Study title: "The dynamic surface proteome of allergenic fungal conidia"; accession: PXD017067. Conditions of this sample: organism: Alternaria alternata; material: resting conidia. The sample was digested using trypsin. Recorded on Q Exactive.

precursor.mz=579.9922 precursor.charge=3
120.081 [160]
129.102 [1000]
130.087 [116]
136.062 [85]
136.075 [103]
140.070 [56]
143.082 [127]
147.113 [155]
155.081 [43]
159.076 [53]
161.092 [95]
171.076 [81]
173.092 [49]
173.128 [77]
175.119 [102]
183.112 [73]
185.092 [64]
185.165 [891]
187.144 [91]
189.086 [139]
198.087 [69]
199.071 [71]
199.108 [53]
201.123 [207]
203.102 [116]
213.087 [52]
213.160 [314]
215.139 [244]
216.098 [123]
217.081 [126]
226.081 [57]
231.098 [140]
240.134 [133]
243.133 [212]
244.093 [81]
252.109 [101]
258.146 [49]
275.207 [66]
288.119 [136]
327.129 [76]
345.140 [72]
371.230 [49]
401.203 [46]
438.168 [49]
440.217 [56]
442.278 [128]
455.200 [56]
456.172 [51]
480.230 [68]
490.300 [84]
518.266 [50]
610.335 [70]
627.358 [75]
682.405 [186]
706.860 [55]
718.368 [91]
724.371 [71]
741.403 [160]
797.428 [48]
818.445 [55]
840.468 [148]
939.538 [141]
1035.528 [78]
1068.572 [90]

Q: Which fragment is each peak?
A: y1 (147.113); y2 (275.207); y4 (490.300); y5 (627.358); y6 (741.403); y7 (840.468); y8 (939.538); y9 (1068.572); y12++ (706.860); b2 (213.160); y1-H2O (129.102); y1-NH3 (130.087); y5-NH3 (610.335); y6-NH3 (724.371); a2 (185.165); int(ENT-H2O) (327.129); int(ENT) (345.140)

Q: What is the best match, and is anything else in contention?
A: LVLENTEVVNHNTKK, 0.90

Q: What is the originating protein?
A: NADH-cytochrome b5 reductase (AA0117_g7007, A0A4Q4NEF5, Alternaria alternata), residues 94 to 108; it is shared, with other genes numbering 1.

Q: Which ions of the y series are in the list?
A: y1, y2, y4, y5, y6, y7, y8, y9 and y12.

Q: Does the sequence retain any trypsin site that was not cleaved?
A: Cleavage did not occur after K14; the total is 1.

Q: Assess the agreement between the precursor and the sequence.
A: The expected m/z is 579.9880, making the error +7.3 ppm.